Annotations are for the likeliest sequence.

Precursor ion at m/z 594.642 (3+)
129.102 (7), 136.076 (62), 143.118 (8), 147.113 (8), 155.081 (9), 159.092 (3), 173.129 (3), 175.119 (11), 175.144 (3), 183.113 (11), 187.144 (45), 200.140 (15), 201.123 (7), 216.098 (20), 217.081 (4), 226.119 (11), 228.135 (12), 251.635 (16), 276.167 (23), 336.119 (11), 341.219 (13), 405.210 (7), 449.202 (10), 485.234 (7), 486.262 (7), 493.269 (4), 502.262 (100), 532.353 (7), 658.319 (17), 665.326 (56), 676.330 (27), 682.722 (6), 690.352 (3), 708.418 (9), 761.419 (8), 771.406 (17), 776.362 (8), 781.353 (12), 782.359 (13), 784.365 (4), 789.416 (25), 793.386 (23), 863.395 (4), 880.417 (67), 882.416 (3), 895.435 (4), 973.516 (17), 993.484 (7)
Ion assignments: 502.262 (y4); 880.417 (y7); 136.076 (imm. Y); 665.326 (y5); 676.330 (b6); 789.416 (b7); 276.167 (y2); 793.386 (y6); 216.098 (int SQ); 658.319 (b6-H2O); 771.406 (b7-H2O); 251.635 (y4^2); 200.140 (a2); 341.219 (b3); 228.135 (b2); 175.119 (y1); 183.113 (int LS-H2O); 336.119 (int YGD); 449.202 (int LYGD); 761.419 (a7); 776.362 (y6-NH3); 201.123 (int LS); 405.210 (y3); 485.234 (y4-NH3); 863.395 (y7-NH3); 173.129 (int LS-CO)
ID: QVLYGDLLSQYPETR (0.99)
PTMs: none; Explained intensity: 75%; Bonds covered: 11 of 14; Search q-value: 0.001; Species: Mus musculus

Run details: The biological source of the sample is Mus musculus. Conditions of this sample: material: brain. Peptides were generated by digestion with trypsin. Spectra from Q Exactive.